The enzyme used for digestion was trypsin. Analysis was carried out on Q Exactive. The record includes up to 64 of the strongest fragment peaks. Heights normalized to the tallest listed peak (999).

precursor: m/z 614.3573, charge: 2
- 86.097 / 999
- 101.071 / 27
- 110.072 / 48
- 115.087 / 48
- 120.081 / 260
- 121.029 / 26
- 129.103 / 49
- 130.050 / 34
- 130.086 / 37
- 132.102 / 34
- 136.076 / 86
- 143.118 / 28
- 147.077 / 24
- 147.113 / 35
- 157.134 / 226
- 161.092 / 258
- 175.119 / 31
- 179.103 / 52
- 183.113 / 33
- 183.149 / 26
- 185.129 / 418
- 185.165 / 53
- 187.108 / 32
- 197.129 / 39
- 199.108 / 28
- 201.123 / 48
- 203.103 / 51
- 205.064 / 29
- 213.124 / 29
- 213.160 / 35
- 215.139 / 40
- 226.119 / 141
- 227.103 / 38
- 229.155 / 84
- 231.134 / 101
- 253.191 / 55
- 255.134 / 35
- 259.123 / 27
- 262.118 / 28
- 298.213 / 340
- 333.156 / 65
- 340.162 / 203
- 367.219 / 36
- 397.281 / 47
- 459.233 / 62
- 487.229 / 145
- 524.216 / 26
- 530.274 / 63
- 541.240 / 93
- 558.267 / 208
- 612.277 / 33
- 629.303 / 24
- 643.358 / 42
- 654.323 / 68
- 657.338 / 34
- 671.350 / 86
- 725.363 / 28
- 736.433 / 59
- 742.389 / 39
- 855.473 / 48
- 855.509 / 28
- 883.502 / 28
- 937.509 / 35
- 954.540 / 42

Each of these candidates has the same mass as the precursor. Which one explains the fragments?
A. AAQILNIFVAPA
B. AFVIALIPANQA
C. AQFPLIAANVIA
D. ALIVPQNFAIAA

D, ALIVPQNFAIAA.

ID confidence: 0.99
Explained peaks:
86.097	immonium L/I
185.129	b2
298.213	b3
120.081	immonium F
161.092	y2
157.134	a2
558.267	internal-PQNFA
340.162	internal-PQN
487.229	internal-PQNF
226.119	internal-PQ
671.350	internal-PQNFAI
333.156	internal-NFA
736.433	b7
185.165	internal-IV-CO
397.281	b4
954.540	b9
197.129	internal-VP
213.160	internal-IV
937.509	b9-NH3
262.118	internal-NF
855.509	a8
883.502	b8
101.071	immonium Q